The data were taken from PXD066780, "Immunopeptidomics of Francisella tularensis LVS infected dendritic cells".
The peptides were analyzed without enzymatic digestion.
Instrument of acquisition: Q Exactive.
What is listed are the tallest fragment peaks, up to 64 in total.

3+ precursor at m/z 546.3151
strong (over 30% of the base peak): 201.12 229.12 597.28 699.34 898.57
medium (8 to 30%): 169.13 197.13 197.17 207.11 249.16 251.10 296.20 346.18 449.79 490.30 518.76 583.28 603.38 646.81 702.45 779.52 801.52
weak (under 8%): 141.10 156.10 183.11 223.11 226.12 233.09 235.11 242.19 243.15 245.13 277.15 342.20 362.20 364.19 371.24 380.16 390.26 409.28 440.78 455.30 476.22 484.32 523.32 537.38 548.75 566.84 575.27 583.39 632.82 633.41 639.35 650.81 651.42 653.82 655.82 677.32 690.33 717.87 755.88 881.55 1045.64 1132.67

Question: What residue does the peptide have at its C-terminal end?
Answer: Residue: threonine (T).

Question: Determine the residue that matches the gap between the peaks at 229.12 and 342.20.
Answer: The separation is 113.08, consistent with leucine or isoleucine (L/I) at residue mass 113.08.

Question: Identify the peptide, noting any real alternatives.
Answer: DLLYSFPVVIKNKT
Probability: 0.99

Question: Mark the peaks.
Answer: 169.13 -> int(PV-CO); 197.13 -> int(PV); 201.12 -> a(2); 207.11 -> int(SF-CO); 223.11 -> int(YS-CO); 229.12 -> b(2); 233.09 -> int(YS-H2O); 235.11 -> int(SF); 242.19 -> int(IK); 243.15 -> int(KN); 245.13 -> int(FP); 249.16 -> int(LY-CO); 251.10 -> int(YS); 277.15 -> int(LY); 296.20 -> int(PVV); 342.20 -> b(3); 346.18 -> int(LYS-H2O); 362.20 -> y(3); 364.19 -> int(LYS); 371.24 -> int(KNK); 409.28 -> int(PVVI); 440.78 -> y(8)-H2O^2; 449.79 -> y(8)^2; 455.30 -> int(VIKN); 484.32 -> int(IKNK); 490.30 -> y(4); 523.32 -> y(9)^2; 537.38 -> int(PVVIK); 566.84 -> y(10)^2; 603.38 -> y(5); 651.42 -> int(PVVIKN); 702.45 -> y(6); 801.52 -> y(7); 881.55 -> y(8)-NH3; 898.57 -> y(8); 1045.64 -> y(9); 1132.67 -> y(10)

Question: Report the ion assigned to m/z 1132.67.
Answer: The ion observed at m/z 1132.67 is y(10). It represents the last 10 residues (SFPVVIKNKT), charge 1+.

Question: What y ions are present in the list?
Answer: y3, y4, y5, y6, y7, y8, y9 and y10.